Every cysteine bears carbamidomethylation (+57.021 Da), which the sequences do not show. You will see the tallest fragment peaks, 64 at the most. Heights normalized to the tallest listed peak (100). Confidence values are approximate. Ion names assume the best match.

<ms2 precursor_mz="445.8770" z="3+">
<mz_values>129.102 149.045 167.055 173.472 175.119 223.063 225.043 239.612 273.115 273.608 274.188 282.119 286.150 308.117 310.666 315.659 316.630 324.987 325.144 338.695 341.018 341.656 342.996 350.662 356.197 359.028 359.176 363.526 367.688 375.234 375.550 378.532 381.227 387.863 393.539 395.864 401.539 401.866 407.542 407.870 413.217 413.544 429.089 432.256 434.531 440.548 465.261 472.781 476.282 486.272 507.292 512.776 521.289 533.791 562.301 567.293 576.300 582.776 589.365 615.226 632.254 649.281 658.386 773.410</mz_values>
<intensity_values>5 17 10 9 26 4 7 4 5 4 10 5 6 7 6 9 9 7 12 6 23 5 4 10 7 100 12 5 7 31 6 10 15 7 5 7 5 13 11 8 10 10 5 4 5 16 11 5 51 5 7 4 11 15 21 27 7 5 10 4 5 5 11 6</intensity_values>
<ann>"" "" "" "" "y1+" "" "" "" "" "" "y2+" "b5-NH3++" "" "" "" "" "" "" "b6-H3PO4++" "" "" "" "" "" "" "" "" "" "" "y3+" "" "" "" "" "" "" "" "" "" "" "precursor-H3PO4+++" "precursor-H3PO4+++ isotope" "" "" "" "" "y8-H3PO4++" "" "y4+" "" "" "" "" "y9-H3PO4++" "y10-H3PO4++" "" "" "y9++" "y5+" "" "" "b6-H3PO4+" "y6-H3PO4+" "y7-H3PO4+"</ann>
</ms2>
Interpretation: NGHRDS(+79.97)ITTVR 99%
Mods: phosphorylation on S6 | Formula: C50H87N20O21P | Precursor error: -0.0 ppm | Explained intensity: 33% | Bond coverage: 6 of 10 | Protein's organism: Homo sapiens | Neutral mass: 1334.609 Da

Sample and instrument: The material is from Homo sapiens. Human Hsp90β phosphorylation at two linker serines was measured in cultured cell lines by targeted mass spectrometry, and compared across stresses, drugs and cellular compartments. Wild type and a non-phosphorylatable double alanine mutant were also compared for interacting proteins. MS used: Orbitrap Fusion.